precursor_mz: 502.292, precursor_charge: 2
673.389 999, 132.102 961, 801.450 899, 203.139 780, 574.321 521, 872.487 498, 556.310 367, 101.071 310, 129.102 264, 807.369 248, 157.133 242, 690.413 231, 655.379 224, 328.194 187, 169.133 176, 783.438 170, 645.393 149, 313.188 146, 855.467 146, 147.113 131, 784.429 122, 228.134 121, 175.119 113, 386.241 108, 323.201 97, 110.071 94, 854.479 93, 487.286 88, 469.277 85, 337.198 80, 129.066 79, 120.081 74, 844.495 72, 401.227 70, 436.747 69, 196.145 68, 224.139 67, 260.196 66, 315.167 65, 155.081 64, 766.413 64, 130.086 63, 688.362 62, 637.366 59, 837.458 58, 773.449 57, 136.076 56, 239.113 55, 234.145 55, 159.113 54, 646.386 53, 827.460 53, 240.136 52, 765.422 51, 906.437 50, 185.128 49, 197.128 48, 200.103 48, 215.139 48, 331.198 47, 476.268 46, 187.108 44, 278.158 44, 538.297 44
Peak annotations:
101.07,immonium Q
132.10,y1
159.11,internal SV-CO
185.13,y2-H2O
187.11,internal SV
197.13,internal IT-H2O
200.10,internal QA
203.14,y2
215.14,internal IT
228.13,internal VQ
313.19,y3-H2O
315.17,internal SVQ
328.19,b7-H2O++
331.20,y3
337.20,b7++
386.24,b4
401.23,b8++
436.75,b9++
469.28,b5-H2O
487.29,b5
556.31,b6-H2O
574.32,b6
645.39,a7
655.38,b7-H2O
673.39,b7
773.45,a8
783.44,b8-H2O
784.43,b8-NH3
801.45,b8
844.50,a9
854.48,b9-H2O
855.47,b9-NH3
872.49,b9
Best hit: KGSITSVQAI [high, 99%]
Modified residues: none; Monoisotopic mass: 1002.5710 Da; Matched intensity: 73%; Protein: ATP synthase F(1) complex subunit beta, mitochondrial (ATP5F1B, P06576); Precursor neutral mass: 1002.569 Da; Cleavage: one end was not made by the enzyme; Residues whose order the peaks leave open: K1-I4

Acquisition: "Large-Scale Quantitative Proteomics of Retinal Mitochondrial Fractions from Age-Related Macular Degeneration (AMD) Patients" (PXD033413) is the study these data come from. Origin (species): Homo sapiens. Sample details: material: retinal pigment epithelium, organelle-enriched fraction; clinical group: early AMD (Minnesota Grading System stage 2). Protease: trypsin. The experiment used Orbitrap Fusion Lumos as its mass spectrometer.